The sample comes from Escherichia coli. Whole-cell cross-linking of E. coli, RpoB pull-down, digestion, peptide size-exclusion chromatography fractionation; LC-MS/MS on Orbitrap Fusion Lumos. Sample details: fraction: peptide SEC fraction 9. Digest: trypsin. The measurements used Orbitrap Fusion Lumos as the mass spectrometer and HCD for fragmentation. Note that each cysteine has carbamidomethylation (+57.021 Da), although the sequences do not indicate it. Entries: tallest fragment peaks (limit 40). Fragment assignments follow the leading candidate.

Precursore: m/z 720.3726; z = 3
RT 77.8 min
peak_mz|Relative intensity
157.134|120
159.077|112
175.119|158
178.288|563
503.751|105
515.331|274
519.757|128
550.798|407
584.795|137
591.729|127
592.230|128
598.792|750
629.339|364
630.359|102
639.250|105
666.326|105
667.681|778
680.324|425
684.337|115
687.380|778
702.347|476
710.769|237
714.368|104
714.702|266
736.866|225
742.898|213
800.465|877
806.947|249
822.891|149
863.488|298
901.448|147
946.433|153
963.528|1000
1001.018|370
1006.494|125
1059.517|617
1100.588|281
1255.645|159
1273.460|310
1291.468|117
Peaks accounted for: 159.077: b2; 175.119: y1; 515.331: y4; 550.798: y9(2+); 598.792: b11(2+); 629.339: y16(3+); 630.359: y5; 667.681: y17(3+); 680.324: b12(2+); 687.380: y6; 714.368: precursor-18(3+); 714.702: precursor-17(3+); 736.866: b13(2+); 742.898: y13(2+); 800.465: y7; 806.947: y14(2+); 822.891: b15(2+); 863.488: y15(2+); 946.433: b9; 963.528: y8; 1001.018: y17(2+); 1059.517: b10; 1100.588: y9
Candidate sequences:
1) SAN(+0.98)CLKAEAIHYIGDLVQR - confident
PTMs: deamidation on N3
Molecular formula: C93H151N27O30S
Monoisotopic mass: 2158.0841 Da
Share of listed intensity explained: 74%
Bonds covered: 13 of 18
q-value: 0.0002
Organism: Escherichia coli
Observed mass: 2158.096 Da
Residues the ladder does not order: S1-A2, A7-A9, L16-Q18